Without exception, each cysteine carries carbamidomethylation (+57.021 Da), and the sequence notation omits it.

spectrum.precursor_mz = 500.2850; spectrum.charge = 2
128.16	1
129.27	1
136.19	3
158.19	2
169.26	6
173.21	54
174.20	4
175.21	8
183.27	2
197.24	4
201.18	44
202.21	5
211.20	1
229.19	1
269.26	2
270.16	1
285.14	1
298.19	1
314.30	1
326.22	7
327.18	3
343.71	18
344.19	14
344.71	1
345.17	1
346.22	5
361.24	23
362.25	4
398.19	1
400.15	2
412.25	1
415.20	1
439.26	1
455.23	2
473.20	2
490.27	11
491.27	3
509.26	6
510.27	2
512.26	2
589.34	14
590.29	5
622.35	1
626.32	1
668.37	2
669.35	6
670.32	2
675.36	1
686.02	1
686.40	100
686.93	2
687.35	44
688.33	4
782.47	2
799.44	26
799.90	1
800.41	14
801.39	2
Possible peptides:
#1 TVIPVEWR	0.99
Mods: none
Molecular formula: C47H74N12O12
Precursor mass error: +0.5 ppm
Matched intensity: 66%
Bonds covered: 6 of 7
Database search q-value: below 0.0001
Organism: Trichodesmium erythraeum
Neutral mass: 998.555 Da
Labelled peaks: 158.19 y(1)-NH3, 173.21 a(2), 175.21 y(1), 201.18 b(2), 343.71 y(5)++, 361.24 y(2), 362.25 y(2) 13C, 473.20 y(3)-NH3, 490.27 y(3), 589.34 y(4), 590.29 y(4) 13C, 669.35 y(5)-NH3, 670.32 y(5)-NH3 13C, 686.40 y(5), 799.44 y(6)

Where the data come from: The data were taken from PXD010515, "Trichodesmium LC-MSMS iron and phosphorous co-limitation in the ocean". The sample originates from Trichodesmium erythraeum IMS101. Experimental condition: strain: IMS101. Proteins were subjected to digestion with trypsin. MS instrument: Orbitrap Fusion. Low-resolution MS/MS; allow 0.5 m/z on fragment masses.